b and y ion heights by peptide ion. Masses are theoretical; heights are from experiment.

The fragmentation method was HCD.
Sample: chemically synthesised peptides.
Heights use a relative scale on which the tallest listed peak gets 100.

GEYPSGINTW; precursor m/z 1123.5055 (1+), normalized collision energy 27
187.0713  1 <b2>, 205.0972  1 <y1>, 306.1448  5 <y2>, 350.1347  8 <b3>, 420.1878  5 <y3>,
447.1874  3 <b4>, 533.2719  2 <y4>, 534.2195  1 <b5>, 590.2933  3 <y5>, 591.2409  9 <b6>,
677.3253  1 <y6>, 704.3250  41 <b7>, 774.3781  100 <y7>, 818.3679  10 <b8>, 919.4156  18 <b9>,
937.4414  31 <y8>

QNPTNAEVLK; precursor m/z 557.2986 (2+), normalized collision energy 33
147.1128  100 <y1>, 243.1088  10 <b2>, 260.1969  40 <y2>, 359.2653  7 <y3>, 436.2478  31 <y8(2+)>,
488.3079  6 <y4>, 559.3450  8 <y5>, 673.3879  24 <y6>, 774.4356  27 <y7>, 871.4883  60 <y8>,
985.5313  35 <y9>

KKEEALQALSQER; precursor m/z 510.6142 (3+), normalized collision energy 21
129.1022  2 <b2(2+)>, 175.1190  3 <y1>, 216.6137  1 <y3(2+)>, 257.1972  1 <b2>, 260.1297  5 <y4(2+)>,
293.6634  1 <b5(2+)>, 304.1616  5 <y2>, 316.6718  14 <y5(2+)>, 350.2054  16 <b6(2+)>, 352.1903  8 <y6(2+)>,
386.2398  1 <b3>, 414.2347  51 <b7(2+)>, 416.2196  20 <y7(2+)>, 432.2201  15 <y3>, 449.7533  54 <b8(2+)>,
472.7616  3 <y8(2+)>, 506.2953  70 <b9(2+)>, 508.2802  1 <y9(2+)>, 515.2824  3 <b4>, 519.2521  100 <y4>,
549.8113  11 <b10(2+)>, 572.8015  1 <y10(2+)>, 586.3195  6 <b5>, 613.8406  3 <b11(2+)>, 632.3362  44 <y5>,
637.3228  1 <y11(2+)>, 678.3619  3 <b12(2+)>, 699.4036  16 <b6>, 701.3702  4 <y12(2+)>, 703.3734  57 <y6>,
827.4622  6 <b7>, 831.4319  10 <y7>, 898.4993  7 <b8>, 1011.5833  1 <b9>

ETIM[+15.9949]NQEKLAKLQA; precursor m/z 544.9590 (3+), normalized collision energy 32
218.1135  21 <y2>, 231.0975  9 <b2>, 331.1976  14 <y3>, 386.2580  8 <y7(2+)>, 450.7793  4 <y8(2+)>,
459.2926  16 <y4>, 514.8086  5 <y9(2+)>, 530.3297  27 <y5>, 571.8300  64 <y10(2+)>, 643.4138  24 <y6>,
645.3477  100 <y11(2+)>, 701.8898  34 <y12(2+)>, 752.4136  7 <y13(2+)>, 771.5087  10 <y7>, 900.5513  6 <y8>,
1028.6099  2 <y9>, 1142.6528  3 <y10>

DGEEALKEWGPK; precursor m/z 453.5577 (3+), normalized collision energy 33
147.1128  100 <y1>, 173.0557  29 <b2>, 244.1368  4 <y4(2+)>, 244.1656  38 <y2>, 301.1870  46 <y3>,
302.0983  8 <b3>, 372.7056  29 <y6(2+)>, 429.2476  38 <y7(2+)>, 464.7662  58 <y8(2+)>, 487.2664  40 <y4>,
529.2875  57 <y9(2+)>, 593.8088  19 <y10(2+)>, 616.3090  50 <y5>, 622.3195  51 <y11(2+)>, 744.4039  47 <y6>,
857.4880  15 <y7>, 928.5251  9 <y8>, 1057.5676  4 <y9>

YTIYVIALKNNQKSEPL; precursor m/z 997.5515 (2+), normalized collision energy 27
132.1019  10 <y1>, 229.1547  100 <y2>, 265.1183  19 <b2>, 378.2024  21 <b3>, 541.2657  26 <b4>,
573.3243  9 <y5>, 640.3341  24 <b5>, 727.4223  5 <y13(2+)>, 753.4182  12 <b6>, 808.9540  18 <y14(2+)>,
818.9565  11 <b14(2+)>, 824.4553  12 <b7>, 865.4960  9 <y15(2+)>, 883.4778  90 <b15(2+)>, 929.4687  16 <y8>,
932.0042  9 <b16(2+)>, 937.5393  5 <b8>, 1057.5636  28 <y9>, 1170.6477  25 <y10>, 1241.6848  40 <y11>,
1293.7201  4 <b11>, 1354.7689  37 <y12>, 1421.7787  5 <b12>, 1453.8373  17 <y13>, 1616.9006  5 <y14>,
1765.9484  14 <b15>

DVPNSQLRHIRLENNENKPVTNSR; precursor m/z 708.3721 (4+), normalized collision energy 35
175.1190  18 <y1>, 215.1026  7 <b2>, 262.1510  2 <y2>, 337.1850  18 <y6(2+)>, 376.1939  3 <y3>,
401.2325  3 <y7(2+)>, 458.2540  1 <y8(2+)>, 477.2416  22 <y4>, 558.3008  1 <b14(3+)>, 576.3100  15 <y5>,
579.7968  1 <y10(2+)>, 596.3151  1 <b15(3+)>, 639.3293  1 <b16(3+)>, 658.8627  1 <b11(2+)>, 673.3628  100 <y6>,
677.3436  2 <b17(3+)>, 752.3928  1 <b19(3+)>, 773.4194  2 <y19(3+)>, 779.9261  2 <b13(2+)>, 785.4156  1 <b20(3+)>,
801.4577  3 <y7>, 836.9475  2 <b14(2+)>, 840.4444  3 <y21(3+)>, 872.7953  37 <y22(3+)>, 893.9690  2 <b15(2+)>,
910.4741  2 <b8>, 915.5007  6 <y8>, 958.4903  7 <b16(2+)>, 1015.5118  5 <b17(2+)>, 1079.5592  5 <b18(2+)>

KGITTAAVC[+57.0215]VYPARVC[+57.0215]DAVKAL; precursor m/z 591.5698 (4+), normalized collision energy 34
132.1019  71 <y1>, 186.1237  2 <b2>, 203.1390  14 <y2>, 251.1552  3 <b5(2+)>, 286.6738  1 <b6(2+)>,
299.2078  7 <b3>, 322.1923  10 <b7(2+)>, 331.2340  47 <y3>, 371.7265  9 <b8(2+)>, 400.2554  4 <b4>,
400.5570  24 <y11(3+)>, 430.3024  4 <y4>, 451.7419  11 <b9(2+)>, 454.9115  4 <y12(3+)>, 501.3395  4 <y5>,
516.2869  1 <y9(2+)>, 541.2778  2 <y14(3+)>, 551.8055  6 <y10(2+)>, 572.3402  35 <b6>, 583.3043  2 <b16(3+)>,
600.3319  100 <y11(2+)>, 631.3341  2 <b12(2+)>, 643.3774  99 <b7>, 666.8527  3 <b13(2+)>, 681.8635  54 <y12(2+)>,
731.3978  20 <y13(2+)>, 742.4457  67 <b8>, 745.7256  3 <y21(3+)>, 902.4764  27 <b9>, 1001.5448  17 <b10>,
1199.6565  4 <y11>

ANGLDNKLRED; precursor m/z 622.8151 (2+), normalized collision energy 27
134.0448  25 <y1>, 186.0873  25 <b2>, 243.1088  34 <b3>, 419.1885  26 <y3>, 471.2198  18 <b5>,
491.7751  30 <b9(2+)>, 501.7644  17 <y8(2+)>, 530.2751  100 <y9(2+)>, 532.2725  29 <y4>, 556.2964  59 <b10(2+)>,
587.2966  63 <y10(2+)>, 660.3675  16 <y5>, 774.4105  42 <y6>, 826.4418  17 <b8>, 889.4374  71 <y7>,
1059.5430  31 <y9>

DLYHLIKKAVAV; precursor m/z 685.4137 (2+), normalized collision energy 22
118.0863  1 <y1>, 189.1234  6 <y2>, 288.1918  2 <y3>, 359.2289  2 <y4>, 487.3239  5 <y5>,
489.8266  20 <y9(2+)>, 529.2405  10 <b4>, 541.8215  8 <b9(2+)>, 571.3582  14 <y10(2+)>, 591.3557  98 <b10(2+)>,
615.4188  6 <y6>, 626.8743  100 <b11(2+)>, 627.9003  12 <y11(2+)>, 642.3246  13 <b5>, 728.5029  10 <y7>,
755.4086  6 <b6>, 841.5870  6 <y8>, 883.5036  3 <b7>, 978.6459  4 <y9>, 1011.5986  4 <b8>,
1082.6357  3 <b9>

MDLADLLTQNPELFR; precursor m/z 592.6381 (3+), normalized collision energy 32
175.1190  15 <y1>, 247.0747  78 <b2>, 322.1874  13 <y2>, 331.1870  30 <y5(2+)>, 360.1588  16 <b3>,
435.2714  19 <y3>, 546.2228  4 <b5>, 564.3140  9 <y4>, 661.3668  100 <y5>, 775.4097  49 <y6>,
873.4387  3 <b8>, 903.4683  6 <y7>, 1004.5160  5 <y8>, 1117.6000  4 <y9>

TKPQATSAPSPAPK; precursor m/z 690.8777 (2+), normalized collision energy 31
147.1128  2 <y1>, 230.1499  15 <b2>, 244.1656  17 <y2>, 412.2554  5 <y4>, 526.2984  2 <b5>,
576.3064  100 <y12(2+)>, 596.3402  10 <y6>, 640.3539  4 <y13(2+)>, 667.3774  3 <y7>, 754.4094  7 <y8>,
785.4152  2 <b8>, 855.4570  11 <y9>, 926.4942  21 <y10>, 1054.5527  4 <y11>, 1137.5898  5 <b12>,
1151.6055  35 <y12>